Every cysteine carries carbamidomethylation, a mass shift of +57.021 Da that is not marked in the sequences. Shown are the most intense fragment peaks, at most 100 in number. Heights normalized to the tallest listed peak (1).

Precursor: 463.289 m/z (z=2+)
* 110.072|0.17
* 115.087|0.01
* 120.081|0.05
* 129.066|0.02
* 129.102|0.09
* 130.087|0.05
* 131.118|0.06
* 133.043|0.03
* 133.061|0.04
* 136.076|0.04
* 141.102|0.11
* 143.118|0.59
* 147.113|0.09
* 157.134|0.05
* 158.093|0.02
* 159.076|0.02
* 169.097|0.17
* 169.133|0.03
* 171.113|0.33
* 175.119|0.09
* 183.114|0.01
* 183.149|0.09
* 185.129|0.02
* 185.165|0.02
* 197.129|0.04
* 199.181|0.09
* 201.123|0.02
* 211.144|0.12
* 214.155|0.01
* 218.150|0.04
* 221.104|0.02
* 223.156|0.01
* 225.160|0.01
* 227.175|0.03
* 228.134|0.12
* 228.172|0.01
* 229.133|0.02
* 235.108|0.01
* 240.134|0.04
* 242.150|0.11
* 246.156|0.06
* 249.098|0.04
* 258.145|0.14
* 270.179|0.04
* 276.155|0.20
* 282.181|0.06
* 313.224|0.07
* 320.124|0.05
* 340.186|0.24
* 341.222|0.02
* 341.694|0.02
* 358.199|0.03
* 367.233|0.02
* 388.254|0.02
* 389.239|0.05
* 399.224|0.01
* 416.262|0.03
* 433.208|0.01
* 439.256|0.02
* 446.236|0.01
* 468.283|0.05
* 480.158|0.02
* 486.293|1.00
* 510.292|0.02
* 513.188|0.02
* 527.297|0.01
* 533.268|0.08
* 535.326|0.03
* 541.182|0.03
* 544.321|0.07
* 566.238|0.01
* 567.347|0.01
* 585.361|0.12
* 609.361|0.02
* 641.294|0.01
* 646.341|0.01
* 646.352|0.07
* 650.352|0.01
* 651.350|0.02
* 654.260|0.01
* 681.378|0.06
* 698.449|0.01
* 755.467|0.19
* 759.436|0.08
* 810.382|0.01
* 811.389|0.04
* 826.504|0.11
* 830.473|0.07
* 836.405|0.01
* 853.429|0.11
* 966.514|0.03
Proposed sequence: VAGLVPLEK (confident, 99%)
Theoretical neutral mass: 924.5644 Da
Cleavages seen: 8 of 8
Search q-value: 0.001
Peak assignments:
- 129.066: AG internal
- 129.102: y1-18
- 130.087: y1-17
- 143.118: a2
- 147.113: y1
- 169.133: VP-28 internal
- 171.113: b2
- 183.149: PL-28 internal
- 197.129: VP internal
- 211.144: PL internal
- 228.134: b3
- 242.150: AGL internal
- 258.145: y2-18
- 270.179: GLV internal
- 276.155: y2
- 313.224: a4
- 340.186: PLE internal
- 341.222: b4
- 367.233: GLVP internal
- 389.239: y3
- 439.256: VPLE internal
- 468.283: y4-18
- 486.293: y4
- 567.347: y5-18
- 585.361: y5
- 698.449: y6
- 755.467: y7
- 826.504: y8

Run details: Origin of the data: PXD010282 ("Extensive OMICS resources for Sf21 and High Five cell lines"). The study's record names Spodoptera frugiperda and Trichoplusia ni. Sample details: strain: Sf21; material: cells; extract: tryptic peptides, high pH reversed-phase prefractionated; method: MaxQuant Andromeda peak list, HCD FTMS. Proteins were cut into peptides with trypsin. Note that fragments of known charge are reported as if singly charged.